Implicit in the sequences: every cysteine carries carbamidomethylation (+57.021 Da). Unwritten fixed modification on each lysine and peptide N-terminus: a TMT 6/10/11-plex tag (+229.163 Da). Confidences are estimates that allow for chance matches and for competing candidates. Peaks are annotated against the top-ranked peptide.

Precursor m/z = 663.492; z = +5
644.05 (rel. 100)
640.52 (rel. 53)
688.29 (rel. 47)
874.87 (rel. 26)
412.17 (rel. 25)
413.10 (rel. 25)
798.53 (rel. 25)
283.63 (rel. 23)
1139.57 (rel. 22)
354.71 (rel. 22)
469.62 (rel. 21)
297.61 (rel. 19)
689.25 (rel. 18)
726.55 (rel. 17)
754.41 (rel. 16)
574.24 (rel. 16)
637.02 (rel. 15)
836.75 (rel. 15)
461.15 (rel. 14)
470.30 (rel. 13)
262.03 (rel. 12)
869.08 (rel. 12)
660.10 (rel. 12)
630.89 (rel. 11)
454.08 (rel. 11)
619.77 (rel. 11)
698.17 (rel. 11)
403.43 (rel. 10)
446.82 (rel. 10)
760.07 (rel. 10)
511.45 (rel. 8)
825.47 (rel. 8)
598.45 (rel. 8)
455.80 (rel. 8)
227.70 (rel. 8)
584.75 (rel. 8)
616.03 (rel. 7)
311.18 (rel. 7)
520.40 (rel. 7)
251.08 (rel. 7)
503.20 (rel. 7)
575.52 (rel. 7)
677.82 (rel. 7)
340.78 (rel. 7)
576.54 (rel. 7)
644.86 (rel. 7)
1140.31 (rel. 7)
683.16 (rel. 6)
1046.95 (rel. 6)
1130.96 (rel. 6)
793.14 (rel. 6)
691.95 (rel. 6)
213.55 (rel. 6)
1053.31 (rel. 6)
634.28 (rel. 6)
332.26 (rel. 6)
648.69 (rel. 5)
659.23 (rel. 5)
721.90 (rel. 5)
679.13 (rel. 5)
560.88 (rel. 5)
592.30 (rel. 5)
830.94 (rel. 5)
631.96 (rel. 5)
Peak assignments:
y(4): 503.20
y(5): 574.24
y(6): 688.29
y(7): 825.47
y(12)^2: 619.77
y(21)^3: 798.53
y(22)^3: 836.75
b(3)^2: 311.18
b(6)^2: 461.15
b(18)^2: 1130.96
b(18)^3: 754.41
b(3)-H3PO4^2: 262.03
b(4)-H3PO4^2: 297.61
b(5)-H3PO4^2: 354.71
b(6)-H3PO4^2: 412.17
b(7)-H3PO4^2: 455.80
b(8)-H3PO4^2: 520.40
b(9)-H3PO4^2: 584.75
b(19)-H3PO4^2: 1139.57
y(19)^3 or y(14)-NH3^2: 726.55
y(23)^3 or b(13)-H3PO4^2: 874.87
p-H3PO4^5: 644.05
y(6) isotope: 689.25
First choice: S(+79.97)HSANDSEEFFREDDGGADLHNATNLR
Confidence: 0.55
Alternatives: SHS(+79.97)ANDSEEFFREDDGGADLHNATNLR [0.45]
Protein: Uncharacterized protein KIAA0930 (KIAA0930, Q6ICG6); Protein positions: 322-348

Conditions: The specimen is from Homo sapiens. Conditions of this sample: material: liver biopsy; clinical group: chronic hepatitis C virus infection; treatment: before and after direct-acting antiviral therapy mixed in TMT plex. The instrument in this experiment was Orbitrap Fusion. Low-resolution MS/MS; allow 0.5 m/z on fragment masses.